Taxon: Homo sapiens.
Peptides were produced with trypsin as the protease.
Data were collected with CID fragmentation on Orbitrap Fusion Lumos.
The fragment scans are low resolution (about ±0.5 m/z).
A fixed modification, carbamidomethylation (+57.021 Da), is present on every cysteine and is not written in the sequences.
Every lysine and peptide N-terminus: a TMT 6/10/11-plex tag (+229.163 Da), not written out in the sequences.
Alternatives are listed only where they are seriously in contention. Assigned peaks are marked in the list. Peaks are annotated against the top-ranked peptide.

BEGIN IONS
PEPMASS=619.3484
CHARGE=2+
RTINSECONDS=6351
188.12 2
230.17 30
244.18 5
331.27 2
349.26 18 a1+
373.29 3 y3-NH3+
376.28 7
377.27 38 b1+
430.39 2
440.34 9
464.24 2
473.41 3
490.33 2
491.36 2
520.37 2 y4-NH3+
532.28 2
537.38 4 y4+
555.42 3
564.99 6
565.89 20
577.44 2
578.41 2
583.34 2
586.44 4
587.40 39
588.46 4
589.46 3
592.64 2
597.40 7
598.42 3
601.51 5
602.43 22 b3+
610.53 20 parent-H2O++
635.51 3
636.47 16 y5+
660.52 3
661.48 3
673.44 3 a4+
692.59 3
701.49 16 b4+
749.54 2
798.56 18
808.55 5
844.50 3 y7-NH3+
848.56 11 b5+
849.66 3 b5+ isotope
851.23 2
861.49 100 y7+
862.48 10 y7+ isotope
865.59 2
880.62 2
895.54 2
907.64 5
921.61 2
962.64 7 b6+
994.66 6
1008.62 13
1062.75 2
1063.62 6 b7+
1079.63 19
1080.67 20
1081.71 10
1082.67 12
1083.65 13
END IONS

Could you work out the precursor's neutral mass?
1236.682 Da, where the mass equals 2 times (m/z − 1.00728).

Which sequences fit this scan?
1. FPQVFNTR (99%)

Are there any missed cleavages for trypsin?
Missed cleavages: none.

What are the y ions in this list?
y4, y5 and y7.